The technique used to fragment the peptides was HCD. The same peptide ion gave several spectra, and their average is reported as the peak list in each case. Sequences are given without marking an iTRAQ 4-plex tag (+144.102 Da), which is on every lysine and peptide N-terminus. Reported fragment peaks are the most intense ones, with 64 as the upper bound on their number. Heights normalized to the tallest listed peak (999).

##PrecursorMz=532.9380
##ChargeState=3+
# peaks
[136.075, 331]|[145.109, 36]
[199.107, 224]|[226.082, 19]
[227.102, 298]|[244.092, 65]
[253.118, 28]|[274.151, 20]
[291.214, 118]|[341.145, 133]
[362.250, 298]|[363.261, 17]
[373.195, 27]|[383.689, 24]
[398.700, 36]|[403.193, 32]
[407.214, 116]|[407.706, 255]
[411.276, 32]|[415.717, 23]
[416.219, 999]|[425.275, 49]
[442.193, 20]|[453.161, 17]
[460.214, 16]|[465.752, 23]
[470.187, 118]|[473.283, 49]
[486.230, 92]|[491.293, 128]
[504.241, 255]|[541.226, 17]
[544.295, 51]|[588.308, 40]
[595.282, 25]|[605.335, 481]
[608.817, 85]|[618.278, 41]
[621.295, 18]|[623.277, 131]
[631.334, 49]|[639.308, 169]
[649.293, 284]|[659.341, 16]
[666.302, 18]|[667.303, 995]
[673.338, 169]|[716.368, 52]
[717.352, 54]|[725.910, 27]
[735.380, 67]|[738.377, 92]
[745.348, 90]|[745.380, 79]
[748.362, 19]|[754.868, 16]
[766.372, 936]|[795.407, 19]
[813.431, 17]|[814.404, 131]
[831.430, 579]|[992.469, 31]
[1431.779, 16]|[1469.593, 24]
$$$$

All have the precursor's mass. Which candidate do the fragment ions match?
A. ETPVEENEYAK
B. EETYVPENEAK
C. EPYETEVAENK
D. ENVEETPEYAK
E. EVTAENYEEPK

It's B: EETYVPENEAK. The matched b and y ions number 3 for A, 13 for B, 4 for C, 4 for D and 2 for E.

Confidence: high, 99%
Labelled peaks:
| m/z | ion |
|---|---|
| 136.075 | immonium Y |
| 145.109 | cleaved tag |
| 199.107 | internal PE-28 |
| 226.082 | internal EN-18 |
| 227.102 | internal PE |
| 244.092 | internal EN |
| 274.151 | b1 |
| 291.214 | y1 |
| 341.145 | internal PEN |
| 362.250 | y2 |
| 403.193 | b2 |
| 407.214 | y6-18(2+) |
| 407.706 | y6-17(2+) |
| 416.219 | y6(2+) |
| 465.752 | y7(2+) |
| 470.187 | internal PENE |
| 473.283 | y3-18 |
| 486.230 | b3-18 |
| 491.293 | y3 |
| 504.241 | b3 |
| 541.226 | internal PENEA |
| 588.308 | y4-17 |
| 605.335 | y4 |
| 639.308 | a4 |
| 649.293 | b4-18 |
| 667.303 | b4 |
| 716.368 | y5-18 |
| 717.352 | y5-17 |
| 738.377 | a5 |
| 748.362 | b5-18 |
| 766.372 | b5 |
| 814.404 | y6-17 |
| 831.430 | y6 |
| 992.469 | b7 |